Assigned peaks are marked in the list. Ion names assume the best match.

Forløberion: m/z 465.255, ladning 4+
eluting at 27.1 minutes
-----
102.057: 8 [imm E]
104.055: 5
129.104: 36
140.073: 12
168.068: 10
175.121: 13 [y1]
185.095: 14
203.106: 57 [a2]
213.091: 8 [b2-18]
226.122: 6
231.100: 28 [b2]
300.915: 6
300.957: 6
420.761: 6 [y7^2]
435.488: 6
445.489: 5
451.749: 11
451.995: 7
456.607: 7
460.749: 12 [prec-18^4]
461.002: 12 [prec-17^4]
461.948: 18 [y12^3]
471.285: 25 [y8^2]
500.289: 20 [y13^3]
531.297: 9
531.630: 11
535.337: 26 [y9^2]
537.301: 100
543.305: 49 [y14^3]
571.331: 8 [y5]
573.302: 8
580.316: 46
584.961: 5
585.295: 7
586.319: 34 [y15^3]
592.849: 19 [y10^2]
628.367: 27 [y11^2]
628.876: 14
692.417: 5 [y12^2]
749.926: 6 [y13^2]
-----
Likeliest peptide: TEEDKADKTLRPVAER
Chance of being right: 0.99
Also possible: none in contention
Mods: none | Cleavages seen: 11 of 15 | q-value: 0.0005 | Observed mass: 1856.991 Da

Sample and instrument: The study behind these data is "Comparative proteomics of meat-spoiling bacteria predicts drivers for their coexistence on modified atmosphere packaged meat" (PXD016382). For digestion, trypsin was used. Data were collected with HCD fragmentation on Q Exactive HF-X.